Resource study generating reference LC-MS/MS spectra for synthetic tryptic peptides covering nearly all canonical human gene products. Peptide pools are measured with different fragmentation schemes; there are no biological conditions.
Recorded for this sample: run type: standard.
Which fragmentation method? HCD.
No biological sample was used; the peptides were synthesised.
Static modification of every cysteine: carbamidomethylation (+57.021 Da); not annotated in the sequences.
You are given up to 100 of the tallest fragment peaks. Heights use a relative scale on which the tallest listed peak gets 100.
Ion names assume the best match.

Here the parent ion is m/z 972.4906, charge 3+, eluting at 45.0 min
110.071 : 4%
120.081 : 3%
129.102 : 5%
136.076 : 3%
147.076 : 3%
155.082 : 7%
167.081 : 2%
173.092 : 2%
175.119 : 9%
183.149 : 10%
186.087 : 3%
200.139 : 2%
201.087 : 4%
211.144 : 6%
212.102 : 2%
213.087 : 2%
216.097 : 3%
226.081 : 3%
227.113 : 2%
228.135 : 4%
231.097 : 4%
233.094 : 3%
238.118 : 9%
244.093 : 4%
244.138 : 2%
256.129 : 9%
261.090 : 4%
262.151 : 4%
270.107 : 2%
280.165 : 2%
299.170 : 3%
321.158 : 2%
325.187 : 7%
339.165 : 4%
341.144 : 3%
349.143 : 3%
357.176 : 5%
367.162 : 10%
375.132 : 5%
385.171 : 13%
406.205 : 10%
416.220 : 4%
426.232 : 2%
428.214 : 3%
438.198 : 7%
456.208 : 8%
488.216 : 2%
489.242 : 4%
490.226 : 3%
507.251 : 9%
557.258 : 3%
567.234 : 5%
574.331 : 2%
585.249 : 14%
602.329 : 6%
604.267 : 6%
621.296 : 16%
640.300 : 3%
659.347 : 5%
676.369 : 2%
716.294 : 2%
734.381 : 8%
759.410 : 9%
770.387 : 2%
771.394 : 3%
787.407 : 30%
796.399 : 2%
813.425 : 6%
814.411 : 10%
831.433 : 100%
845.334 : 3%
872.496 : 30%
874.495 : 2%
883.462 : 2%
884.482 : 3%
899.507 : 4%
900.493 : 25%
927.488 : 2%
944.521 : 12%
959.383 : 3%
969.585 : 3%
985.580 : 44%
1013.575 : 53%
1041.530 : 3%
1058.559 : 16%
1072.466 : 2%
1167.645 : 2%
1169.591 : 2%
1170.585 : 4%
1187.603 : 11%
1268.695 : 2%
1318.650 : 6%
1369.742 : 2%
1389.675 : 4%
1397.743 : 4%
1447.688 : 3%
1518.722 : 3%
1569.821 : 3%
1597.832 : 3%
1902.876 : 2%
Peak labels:
y1: 175.12
y2: 262.15
y4: 406.21
y5: 507.25
y6: 621.30
y7: 734.38
y8: 831.43
y8²⁺: 416.22
y9: 944.52
y10: 1058.56
y11: 1187.60
y12: 1318.65
y13: 1447.69
y14: 1518.72
y18: 1902.88
b2: 244.14
b5: 489.24
b6: 602.33
b7: 659.35
b8: 787.41
b9: 900.49
b10: 1013.58
b12: 1167.65
b13: 1268.70
b14: 1397.74
b16: 1597.83
y5-NH3: 490.23
y6-NH3: 604.27
y8-H2O: 813.43
y8-NH3: 814.41
y9-NH3: 927.49
y10-NH3: 1041.53
y11-H2O: 1169.59
y11-NH3: 1170.59
b2-NH3: 227.11
b4-NH3²⁺: 186.09
b8-NH3: 770.39
b9-NH3: 883.46
a6: 574.33
a8: 759.41
a9: 872.50
a10: 985.58
a14: 1369.74
a16: 1569.82
internal-PG: 155.08
internal-EA-CO: 173.09
internal-LP-CO: 183.15
internal-NL-CO: 200.14
internal-EA: 201.09
internal-LP: 211.14
internal-TE-H2O: 213.09
internal-NT: 216.10
internal-EN-H2O: 226.08
internal-NL: 228.14
internal-TE: 231.10
internal-EM-CO: 233.09
internal-PGT-H2O: 238.12
internal-EN: 244.09
internal-PGT: 256.13
internal-EM: 261.09
internal-LGQ: 299.17
internal-NLP: 325.19
internal-ENL-H2O: 339.17
internal-ENL: 357.18
internal-MEN: 375.13
internal-PGTE: 385.17
internal-PLNT: 426.23
internal-PGTEA: 456.21
internal-MENL: 488.22
internal-PGTEAE: 585.25
Plausible peptides: {"SRSGTLGQILPGTEAEMENLPLNTGSSR": "99%"}
Chemical formula: C120H203N37O45S
Monoisotopic mass: 2914.4454 Da
Explained intensity: 86%
Order not shown by the fragments: S1-R2, S3-T5, P11-G12, G25-S26